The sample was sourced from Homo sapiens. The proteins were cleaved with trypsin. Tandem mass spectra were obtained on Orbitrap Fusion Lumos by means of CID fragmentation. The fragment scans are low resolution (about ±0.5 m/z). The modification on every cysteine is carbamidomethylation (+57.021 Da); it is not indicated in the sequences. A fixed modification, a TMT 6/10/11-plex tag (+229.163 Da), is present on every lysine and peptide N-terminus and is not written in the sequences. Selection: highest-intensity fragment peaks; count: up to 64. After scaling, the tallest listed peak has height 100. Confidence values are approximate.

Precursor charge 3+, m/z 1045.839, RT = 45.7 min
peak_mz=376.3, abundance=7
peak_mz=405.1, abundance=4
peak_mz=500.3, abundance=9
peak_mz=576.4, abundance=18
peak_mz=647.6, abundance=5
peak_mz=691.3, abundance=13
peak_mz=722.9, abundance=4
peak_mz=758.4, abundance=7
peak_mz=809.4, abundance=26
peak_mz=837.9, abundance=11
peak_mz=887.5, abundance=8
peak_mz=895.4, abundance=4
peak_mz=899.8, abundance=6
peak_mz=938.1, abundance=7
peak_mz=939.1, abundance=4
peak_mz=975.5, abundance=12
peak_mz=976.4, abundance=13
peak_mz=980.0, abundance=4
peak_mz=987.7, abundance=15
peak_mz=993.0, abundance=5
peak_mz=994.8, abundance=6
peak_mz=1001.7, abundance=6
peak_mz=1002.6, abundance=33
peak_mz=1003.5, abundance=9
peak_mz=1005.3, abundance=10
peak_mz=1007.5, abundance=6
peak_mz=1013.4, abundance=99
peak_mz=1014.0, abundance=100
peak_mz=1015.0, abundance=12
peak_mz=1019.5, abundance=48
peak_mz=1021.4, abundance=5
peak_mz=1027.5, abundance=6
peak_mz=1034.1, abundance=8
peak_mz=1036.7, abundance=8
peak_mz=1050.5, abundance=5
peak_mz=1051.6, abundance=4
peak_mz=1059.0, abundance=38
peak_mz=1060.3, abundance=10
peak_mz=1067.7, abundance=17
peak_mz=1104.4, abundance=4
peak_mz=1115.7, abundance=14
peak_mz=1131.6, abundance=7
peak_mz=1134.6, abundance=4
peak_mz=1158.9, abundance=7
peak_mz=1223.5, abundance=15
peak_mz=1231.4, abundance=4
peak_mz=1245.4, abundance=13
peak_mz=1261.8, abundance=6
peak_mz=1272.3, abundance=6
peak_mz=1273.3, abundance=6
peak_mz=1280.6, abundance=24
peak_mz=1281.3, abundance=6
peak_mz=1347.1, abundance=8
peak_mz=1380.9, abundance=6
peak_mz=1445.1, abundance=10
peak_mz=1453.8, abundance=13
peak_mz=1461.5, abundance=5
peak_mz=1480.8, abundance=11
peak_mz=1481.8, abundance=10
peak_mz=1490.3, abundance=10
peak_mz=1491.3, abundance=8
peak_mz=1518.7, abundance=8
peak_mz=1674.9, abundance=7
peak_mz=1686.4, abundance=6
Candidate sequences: {"NVGEEEDEEKGPTEDAQEDAEK": 0.99}
Modifications: only the fixed ones | Formula: C121[13C]12H210N29[15N]3O54 | Theoretical neutral mass: 3134.4984 Da | Bonds covered: 14 of 21 | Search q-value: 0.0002 | Protein match: Protein CLEC16A (CLEC16A, Q2KHT3) | Taxon: Homo sapiens | Observed mass: 3134.495 Da | Order not fixed by the main ion series: N1-V2, E9-K10, P12-E14, A16-Q17, A20-E21
Fragment annotation:
376.3	y1
576.4	y3
691.3	y4
1019.5	y7
1134.6	y8
1518.7	y12
1067.7	y15++
1347.1	y20++
500.3	b3
758.4	b5
887.5	b6
1002.6	b7
1131.6	b8
809.4	b10++
1674.9	b11
837.9	b11++
1059.0	b15++
1158.9	b17++
1223.5	b18++
1280.6	b19++
1380.9	b21++
1003.5	b7 isotope